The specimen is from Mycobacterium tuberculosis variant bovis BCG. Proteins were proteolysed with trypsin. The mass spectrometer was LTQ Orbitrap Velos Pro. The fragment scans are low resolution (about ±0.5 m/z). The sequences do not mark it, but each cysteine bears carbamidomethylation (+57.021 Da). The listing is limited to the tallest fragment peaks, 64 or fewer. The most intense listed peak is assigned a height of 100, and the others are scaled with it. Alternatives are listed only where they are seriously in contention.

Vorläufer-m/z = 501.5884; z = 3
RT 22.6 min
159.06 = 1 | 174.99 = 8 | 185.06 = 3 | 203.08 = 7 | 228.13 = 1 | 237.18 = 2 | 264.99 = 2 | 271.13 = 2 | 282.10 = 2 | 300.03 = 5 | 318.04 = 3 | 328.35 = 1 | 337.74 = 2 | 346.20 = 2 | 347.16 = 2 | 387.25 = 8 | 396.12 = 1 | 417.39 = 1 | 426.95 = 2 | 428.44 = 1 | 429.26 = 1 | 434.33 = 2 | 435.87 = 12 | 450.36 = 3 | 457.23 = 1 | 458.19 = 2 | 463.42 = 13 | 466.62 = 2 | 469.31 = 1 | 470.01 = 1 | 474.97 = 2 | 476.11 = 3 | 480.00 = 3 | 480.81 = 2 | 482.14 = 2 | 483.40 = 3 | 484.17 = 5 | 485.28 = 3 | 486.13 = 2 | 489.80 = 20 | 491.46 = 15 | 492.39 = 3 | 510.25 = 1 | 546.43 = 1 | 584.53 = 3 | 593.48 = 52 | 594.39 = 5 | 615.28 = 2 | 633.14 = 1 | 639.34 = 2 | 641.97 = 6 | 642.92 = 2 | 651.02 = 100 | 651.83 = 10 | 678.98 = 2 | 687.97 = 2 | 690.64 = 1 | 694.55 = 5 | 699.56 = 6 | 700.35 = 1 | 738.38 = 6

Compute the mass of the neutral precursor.
1501.743 Da, found by subtracting 1.00728 from the m/z and multiplying the difference by 3.

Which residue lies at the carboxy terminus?
Lysine, i.e. K.

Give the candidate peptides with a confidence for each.
DSDWEPVKEAAKK - 0.99

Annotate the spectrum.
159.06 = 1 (n/a) | 174.99 = 8 (a2) | 185.06 = 3 (b2-H2O) | 203.08 = 7 (b2) | 228.13 = 1 (n/a) | 237.18 = 2 (n/a) | 264.99 = 2 (n/a) | 271.13 = 2 (n/a) | 282.10 = 2 (n/a) | 300.03 = 5 (b3-H2O) | 318.04 = 3 (b3) | 328.35 = 1 (n/a) | 337.74 = 2 (y6++) | 346.20 = 2 (n/a) | 347.16 = 2 (n/a) | 387.25 = 8 (y7++) | 396.12 = 1 (n/a) | 417.39 = 1 (n/a) | 426.95 = 2 (n/a) | 428.44 = 1 (n/a) | 429.26 = 1 (n/a) | 434.33 = 2 (n/a) | 435.87 = 12 (y8++) | 450.36 = 3 (n/a) | 457.23 = 1 (n/a) | 458.19 = 2 (n/a) | 463.42 = 13 (y12+++) | 466.62 = 2 (n/a) | 469.31 = 1 (n/a) | 470.01 = 1 (n/a) | 474.97 = 2 (n/a) | 476.11 = 3 (n/a) | 480.00 = 3 (n/a) | 480.81 = 2 (n/a) | 482.14 = 2 (n/a) | 483.40 = 3 (n/a) | 484.17 = 5 (n/a) | 485.28 = 3 (n/a) | 486.13 = 2 (n/a) | 489.80 = 20 (n/a) | 491.46 = 15 (y9-H2O++) | 492.39 = 3 (n/a) | 510.25 = 1 (n/a) | 546.43 = 1 (n/a) | 584.53 = 3 (n/a) | 593.48 = 52 (y10++) | 594.39 = 5 (n/a) | 615.28 = 2 (n/a) | 633.14 = 1 (n/a) | 639.34 = 2 (n/a) | 641.97 = 6 (n/a) | 642.92 = 2 (n/a) | 651.02 = 100 (y11++) | 651.83 = 10 (n/a) | 678.98 = 2 (n/a) | 687.97 = 2 (n/a) | 690.64 = 1 (n/a) | 694.55 = 5 (y12++) | 699.56 = 6 (n/a) | 700.35 = 1 (n/a) | 738.38 = 6 (n/a)

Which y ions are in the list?
y6, y7, y8, y10, y11 and y12.

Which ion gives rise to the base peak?
m/z 651.02 = y11++; the last 11 residues (DWEPVKEAAKK), charge 2+.